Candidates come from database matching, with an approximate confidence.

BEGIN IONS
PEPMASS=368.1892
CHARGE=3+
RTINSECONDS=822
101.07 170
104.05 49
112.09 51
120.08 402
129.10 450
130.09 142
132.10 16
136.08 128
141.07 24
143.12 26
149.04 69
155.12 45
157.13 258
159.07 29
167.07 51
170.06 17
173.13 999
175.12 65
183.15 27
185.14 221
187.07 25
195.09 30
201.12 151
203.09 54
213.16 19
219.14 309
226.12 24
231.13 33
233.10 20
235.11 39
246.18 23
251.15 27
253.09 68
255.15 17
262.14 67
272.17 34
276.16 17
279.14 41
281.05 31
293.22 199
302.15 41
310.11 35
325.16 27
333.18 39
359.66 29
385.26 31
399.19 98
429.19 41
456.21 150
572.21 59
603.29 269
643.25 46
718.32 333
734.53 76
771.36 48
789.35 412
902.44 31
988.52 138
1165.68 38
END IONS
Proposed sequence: TVLADFGHDK [99%]
Mods: none
Elemental formula: C49H75N13O16
Monoisotopic mass: 1101.5455 Da
Error: +0.3 ppm
Matched intensity: 58%
Observed mass: 1101.546 Da
Labelled peaks: y2 +DK = 262.14 | y3 +H = 399.19 | y4 +G = 456.21 | y5 +F = 603.29 | y5++ = 302.15 | y6 +D = 718.32 | y6++ = 359.66 | y7 +A = 789.35 | y8 +L = 902.44 | b2 +TV = 201.12 | y1-H2O = 129.10 | y1-NH3 = 130.09 | a2 = 173.13 | int. GH = 195.09 | int. VL = 213.16 | int. HD = 253.09 | int. GHD = 310.11 | Imm-F = 120.08

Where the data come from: The enzyme used for digestion was trypsin.